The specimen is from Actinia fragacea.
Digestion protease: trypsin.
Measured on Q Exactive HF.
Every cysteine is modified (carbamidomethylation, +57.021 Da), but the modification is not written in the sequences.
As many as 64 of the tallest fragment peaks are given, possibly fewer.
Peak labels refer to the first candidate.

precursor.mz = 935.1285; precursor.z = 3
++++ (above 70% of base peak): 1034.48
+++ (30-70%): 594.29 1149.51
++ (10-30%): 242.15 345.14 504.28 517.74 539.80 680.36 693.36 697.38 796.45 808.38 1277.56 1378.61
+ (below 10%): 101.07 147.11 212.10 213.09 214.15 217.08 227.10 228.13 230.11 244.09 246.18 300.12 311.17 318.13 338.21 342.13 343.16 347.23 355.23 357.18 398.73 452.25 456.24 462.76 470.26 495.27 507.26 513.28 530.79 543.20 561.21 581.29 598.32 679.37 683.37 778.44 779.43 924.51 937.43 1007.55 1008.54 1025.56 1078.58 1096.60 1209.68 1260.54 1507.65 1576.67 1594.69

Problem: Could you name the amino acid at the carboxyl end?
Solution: K = lysine.

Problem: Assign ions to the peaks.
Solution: 147.11 [y1], 246.18 [y2], 347.23 [y3], 507.26 [y4], 594.29 [y5], 693.36 [y6], 808.38 [y7], 937.43 [y8], 1034.48 [y9], 517.74 [y9^2], 1149.51 [y10], 1277.56 [y11], 1378.61 [y12], 1507.65 [y13], 1594.69 [y14], 242.15 [b2], 355.23 [b3], 470.26 [b4], 598.32 [b5], 697.38 [b6], 796.45 [b7], 924.51 [b8], 1025.56 [b9], 1096.60 [b10], 1209.68 [b11], 1260.54 [y11-NH3], 1576.67 [y14-H2O], 338.21 [b3-NH3], 452.25 [b4-H2O], 581.29 [b5-NH3], 679.37 [b6-H2O], 680.36 [b6-NH3], 778.44 [b7-H2O], 779.43 [b7-NH3], 1007.55 [b9-H2O], 1008.54 [b9-NH3], 1078.58 [b10-H2O], 101.07 [a1], 214.15 [a2], 212.10 [internal QT-H2O], 213.09 [internal DP], 217.08 [internal SE], 227.10 [internal PE], 228.13 [internal QV], 230.11 [internal QT], 244.09 [internal DQ], 300.12 [internal SET-H2O], 318.13 [internal SET], 342.13 [internal DPE], 343.16 [internal DQV], 345.14 [internal TQD], 357.18 [internal IDQ], 456.24 [internal IDQV]

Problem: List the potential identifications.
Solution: QLIDQVVQTALSETQDPEDVSCTVK [high]

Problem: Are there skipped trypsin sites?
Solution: No, none.